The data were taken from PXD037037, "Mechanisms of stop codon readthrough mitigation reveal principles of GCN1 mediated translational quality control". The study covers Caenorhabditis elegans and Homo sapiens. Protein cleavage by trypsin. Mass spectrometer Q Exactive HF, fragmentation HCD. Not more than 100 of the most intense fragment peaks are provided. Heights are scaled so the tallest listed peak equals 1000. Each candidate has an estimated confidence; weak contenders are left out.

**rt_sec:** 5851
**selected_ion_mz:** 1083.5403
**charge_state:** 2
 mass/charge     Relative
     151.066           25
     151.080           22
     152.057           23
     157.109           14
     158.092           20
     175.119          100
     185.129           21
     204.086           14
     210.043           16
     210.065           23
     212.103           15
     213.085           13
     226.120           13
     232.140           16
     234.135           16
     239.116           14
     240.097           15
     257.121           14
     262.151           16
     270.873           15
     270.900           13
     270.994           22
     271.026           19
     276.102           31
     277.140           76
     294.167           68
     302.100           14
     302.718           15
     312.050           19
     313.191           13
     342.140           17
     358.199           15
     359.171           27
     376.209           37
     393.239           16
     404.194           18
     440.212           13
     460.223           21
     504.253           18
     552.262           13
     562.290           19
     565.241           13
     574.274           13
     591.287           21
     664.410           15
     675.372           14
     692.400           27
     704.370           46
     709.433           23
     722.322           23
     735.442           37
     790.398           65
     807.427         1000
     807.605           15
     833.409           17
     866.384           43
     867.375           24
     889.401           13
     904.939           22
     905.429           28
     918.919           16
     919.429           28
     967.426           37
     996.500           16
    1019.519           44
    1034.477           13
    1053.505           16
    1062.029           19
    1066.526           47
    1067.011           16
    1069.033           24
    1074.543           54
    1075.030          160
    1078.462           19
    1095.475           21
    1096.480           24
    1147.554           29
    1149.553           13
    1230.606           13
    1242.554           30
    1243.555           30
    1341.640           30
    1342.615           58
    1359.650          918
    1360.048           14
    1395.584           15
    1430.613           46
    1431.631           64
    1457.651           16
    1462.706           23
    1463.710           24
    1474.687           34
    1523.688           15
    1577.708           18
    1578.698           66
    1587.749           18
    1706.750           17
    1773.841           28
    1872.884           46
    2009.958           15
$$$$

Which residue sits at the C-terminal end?
Arginine, i.e. R.

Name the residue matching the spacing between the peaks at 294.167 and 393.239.
The gap comes to 99.072. The residue that fits is valine (V), residue mass 99.068.

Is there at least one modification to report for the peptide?
No, none.

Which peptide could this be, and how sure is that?
1. HRVWLDPNEVSEISGANSR - high, 99%

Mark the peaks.
175.119: y1; 262.151: y2; 504.253: y5; 591.287: y6; 704.370: y7; 833.409: y8; 1019.519: y10; 1359.650: y13; 1474.687: y14; 1587.749: y15; 1773.841: y16; 294.167: b2; 393.239: b3; 692.400: b5; 807.427: b6; 1147.554: b9; 1462.706: b12; 157.109: y1-18; 158.092: y1-17; 359.171: y3-17; 1341.640: y13-18; 1342.615: y13-17; 1457.651: y14-17; 277.140: b2-17; 376.209: b3-17; 562.290: b4-17; 675.372: b5-17; 790.398: b6-17; 1074.543: precursor-18(2+); 1075.030: precursor-17(2+); 212.103: int(PN); 213.085: int(DP); 440.212: int(LDPN); 1463.710: b12 13C

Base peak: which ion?
The peak at m/z 807.427 is b6: the first 6 residues (HRVWLD), charge 1+.

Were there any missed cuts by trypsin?
missed=1; after R2.